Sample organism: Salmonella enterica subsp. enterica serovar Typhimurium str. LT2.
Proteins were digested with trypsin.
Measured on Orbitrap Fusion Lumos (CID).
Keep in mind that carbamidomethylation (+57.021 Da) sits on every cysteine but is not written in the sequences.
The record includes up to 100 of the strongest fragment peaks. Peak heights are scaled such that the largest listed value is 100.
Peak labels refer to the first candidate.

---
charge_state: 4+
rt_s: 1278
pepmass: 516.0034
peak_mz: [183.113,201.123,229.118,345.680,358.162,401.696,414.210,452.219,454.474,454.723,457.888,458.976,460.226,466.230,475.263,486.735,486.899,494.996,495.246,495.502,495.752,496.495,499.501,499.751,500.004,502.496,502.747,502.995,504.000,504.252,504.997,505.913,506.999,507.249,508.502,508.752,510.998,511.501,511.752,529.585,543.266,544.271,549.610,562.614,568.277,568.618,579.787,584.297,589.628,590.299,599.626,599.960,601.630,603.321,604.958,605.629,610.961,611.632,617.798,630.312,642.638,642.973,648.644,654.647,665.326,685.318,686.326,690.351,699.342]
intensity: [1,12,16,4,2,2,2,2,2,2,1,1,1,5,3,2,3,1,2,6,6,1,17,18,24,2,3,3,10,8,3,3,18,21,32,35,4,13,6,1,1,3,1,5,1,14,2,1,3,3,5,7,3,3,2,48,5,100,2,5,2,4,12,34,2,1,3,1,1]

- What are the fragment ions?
  201.123 is a2+, 229.118 is b2+, 345.680 is y6++, 358.162 is b3+, 401.696 is b7++, 414.210 is y7++, 452.219 is b8++, 457.888 is b12+++, 458.976 is y16++++, 466.230 is y12+++, 475.263 is y4+, 486.899 is b13+++, 500.004 is parent-CH4SO++++, 511.501 is parent-H2O++++, 511.752 is parent-NH3++++, 529.585 is b14+++, 549.610 is y14+++, 568.618 is y15+++, 579.787 is y10++, 603.321 is y5+, 611.632 is y16+++, 617.798 is b11++, 630.312 is y11++, 654.647 is y17+++, 665.326 is b6+, 686.326 is b12++, 690.351 is y6+

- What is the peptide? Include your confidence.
  VEEGLHHTAIM[+15.9949]HSQNVSR
Chance of being right: 0.99
Close rivals: n/a